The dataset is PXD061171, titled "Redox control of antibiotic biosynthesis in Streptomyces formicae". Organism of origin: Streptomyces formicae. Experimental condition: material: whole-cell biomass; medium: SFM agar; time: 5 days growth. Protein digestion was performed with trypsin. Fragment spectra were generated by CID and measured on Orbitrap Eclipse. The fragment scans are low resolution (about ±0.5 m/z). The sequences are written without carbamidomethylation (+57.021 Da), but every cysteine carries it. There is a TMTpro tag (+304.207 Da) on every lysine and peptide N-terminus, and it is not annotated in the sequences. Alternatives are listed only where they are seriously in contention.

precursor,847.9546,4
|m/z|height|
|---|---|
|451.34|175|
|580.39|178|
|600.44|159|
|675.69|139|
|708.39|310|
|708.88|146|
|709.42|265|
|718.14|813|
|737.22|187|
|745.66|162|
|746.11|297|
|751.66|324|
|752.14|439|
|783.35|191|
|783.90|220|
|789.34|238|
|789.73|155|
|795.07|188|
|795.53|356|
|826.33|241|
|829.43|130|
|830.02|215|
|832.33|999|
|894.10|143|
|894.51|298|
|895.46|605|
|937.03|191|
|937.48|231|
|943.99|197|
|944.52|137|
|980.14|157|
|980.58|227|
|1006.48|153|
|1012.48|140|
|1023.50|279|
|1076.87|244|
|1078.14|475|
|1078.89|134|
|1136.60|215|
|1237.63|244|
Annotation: 832.33 (b19^3), 718.14 (b16^3), 895.46 (y5), 751.66 (b17^3 or y10^2), 708.39 (b10^2), 1023.50 (y6), 709.42 (y3), 1076.87 (b16^2), 1237.63 (y8), 937.48 (b22^3), 1136.60 (y7), 943.99 (b14^2), 580.39 (y2), 451.34 (y1), 600.44 (b8^2), 789.73 (b18^3), 1006.48 (y6-NH3), 1012.48 (b15^2), 675.69 (b15^3), 829.43 (b12^2)
Top candidate: RAALQQQVTDLETQHQTLQGEEEK
Conf.: high, 99%
Modifications: only the fixed ones | Chemical formula: C131[13C]14H240N38[15N]4O50 | Calculated mass: 3387.7880 Da | Error: +0.4 ppm | Share of listed intensity explained: 56% | Bond coverage: 12 of 23 | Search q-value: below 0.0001 | Neutral mass: 3387.789 Da